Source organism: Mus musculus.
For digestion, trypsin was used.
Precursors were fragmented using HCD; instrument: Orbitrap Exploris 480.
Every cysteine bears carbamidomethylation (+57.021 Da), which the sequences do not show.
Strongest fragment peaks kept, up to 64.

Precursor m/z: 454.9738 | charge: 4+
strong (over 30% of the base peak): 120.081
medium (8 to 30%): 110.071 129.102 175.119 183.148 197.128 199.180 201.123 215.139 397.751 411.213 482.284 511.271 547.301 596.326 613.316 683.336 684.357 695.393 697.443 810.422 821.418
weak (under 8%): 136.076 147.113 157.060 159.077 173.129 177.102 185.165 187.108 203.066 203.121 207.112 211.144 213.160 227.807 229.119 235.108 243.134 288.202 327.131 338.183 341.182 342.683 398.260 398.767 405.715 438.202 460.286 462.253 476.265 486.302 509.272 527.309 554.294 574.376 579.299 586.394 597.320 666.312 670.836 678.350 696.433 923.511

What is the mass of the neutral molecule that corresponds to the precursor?
Neutral mass: 1815.866 Da; formula: (m/z − 1.00728) × 4.

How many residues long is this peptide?
16 residues long.

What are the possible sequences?
* ELFSDGFSIHHAGMLR | 99%

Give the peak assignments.
imm(H) at 110.071, imm(F) at 120.081, internal SI-CO at 173.129, y1 at 175.119, internal SI at 201.123, internal SD at 203.066, internal FS-CO at 207.112, a2 at 215.139, internal FS at 235.108, b2 at 243.134, y2 at 288.202, internal SIH at 338.183, y9+++ at 341.182, y6++ at 342.683, y7++ at 411.213, y4 at 476.265, y9++ at 511.271, y5 at 547.301, y11++ at 613.316, y6 at 684.357, y7 at 821.418

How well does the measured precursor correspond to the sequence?
Theoretical m/z = 454.9754, thus error = -3.6 ppm.

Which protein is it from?
Activating signal cointegrator 1 complex subunit 3 (Ascc3, E9PZJ8), residues 774 to 789.

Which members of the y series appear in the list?
y1, y2, y4, y5, y6, y7, y9 and y11.

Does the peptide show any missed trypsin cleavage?
Missed cleavages: none.